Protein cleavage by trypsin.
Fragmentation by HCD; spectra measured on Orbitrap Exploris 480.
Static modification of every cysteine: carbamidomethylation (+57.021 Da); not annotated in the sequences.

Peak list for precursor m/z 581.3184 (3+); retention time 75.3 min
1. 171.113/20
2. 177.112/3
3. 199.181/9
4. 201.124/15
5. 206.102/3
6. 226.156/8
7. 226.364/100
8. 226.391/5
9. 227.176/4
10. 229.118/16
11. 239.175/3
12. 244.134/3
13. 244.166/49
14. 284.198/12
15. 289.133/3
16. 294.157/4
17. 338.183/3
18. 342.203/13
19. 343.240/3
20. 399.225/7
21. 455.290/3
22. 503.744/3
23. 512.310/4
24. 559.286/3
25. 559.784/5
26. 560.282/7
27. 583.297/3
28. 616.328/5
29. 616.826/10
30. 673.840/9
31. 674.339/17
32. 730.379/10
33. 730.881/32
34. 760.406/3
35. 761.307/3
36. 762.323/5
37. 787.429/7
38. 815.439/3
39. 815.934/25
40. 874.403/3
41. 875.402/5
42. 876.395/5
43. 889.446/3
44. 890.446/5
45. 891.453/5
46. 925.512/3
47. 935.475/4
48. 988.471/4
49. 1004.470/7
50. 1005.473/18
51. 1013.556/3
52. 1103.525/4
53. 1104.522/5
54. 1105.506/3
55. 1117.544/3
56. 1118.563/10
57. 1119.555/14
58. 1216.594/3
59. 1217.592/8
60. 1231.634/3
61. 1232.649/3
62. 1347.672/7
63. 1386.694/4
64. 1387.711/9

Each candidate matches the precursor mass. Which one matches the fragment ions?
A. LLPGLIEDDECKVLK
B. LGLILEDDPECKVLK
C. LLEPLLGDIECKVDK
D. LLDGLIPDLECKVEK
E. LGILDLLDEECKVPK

It's E: LGILDLLDEECKVPK.

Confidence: 99%
Peaks accounted for: b2 = 171.113 | y2-H2O = 226.156 | y2 = 244.166 | b3 = 284.198 | y3 = 343.240 | b5 = 512.310 | y9^2 = 559.286 | y6 = 760.406 | y7 = 889.446 | y8 = 1004.470 | y9 = 1117.544